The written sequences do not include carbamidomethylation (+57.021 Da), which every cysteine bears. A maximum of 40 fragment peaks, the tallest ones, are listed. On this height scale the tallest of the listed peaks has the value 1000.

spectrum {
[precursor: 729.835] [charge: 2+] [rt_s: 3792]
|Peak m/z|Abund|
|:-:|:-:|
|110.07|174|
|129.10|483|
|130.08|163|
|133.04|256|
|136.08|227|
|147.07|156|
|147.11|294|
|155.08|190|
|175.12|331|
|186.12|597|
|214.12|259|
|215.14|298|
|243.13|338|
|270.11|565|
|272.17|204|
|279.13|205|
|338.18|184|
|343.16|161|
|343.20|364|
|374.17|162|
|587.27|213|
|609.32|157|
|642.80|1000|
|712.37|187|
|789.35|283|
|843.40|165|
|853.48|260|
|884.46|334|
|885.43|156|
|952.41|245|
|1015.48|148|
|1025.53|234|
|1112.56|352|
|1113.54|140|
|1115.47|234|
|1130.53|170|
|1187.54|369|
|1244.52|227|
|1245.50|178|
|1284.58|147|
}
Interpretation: DACSGDSGGPLVAPR - 0.90
Chemical formula: C58H95N19O23S | Matched intensity: 19% | Bond coverage: 6 of 14 | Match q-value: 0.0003 | Precursor neutral mass: 1457.655 Da
Labelled peaks: {"y3+": 343.20, "y12+": 1112.56, "y1+": 175.12, "y9+": 853.48, "Imm-C(cam)": 133.04, "y11+": 1025.53, "y2+": 272.17}

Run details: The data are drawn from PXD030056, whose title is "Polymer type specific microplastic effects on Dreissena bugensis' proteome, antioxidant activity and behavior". Biological source: Dreissena rostriformis bugensis. Recorded for this sample: material: digestive gland. Proteins were cut into peptides with trypsin. Mass spectrometer used: Q Exactive HF-X.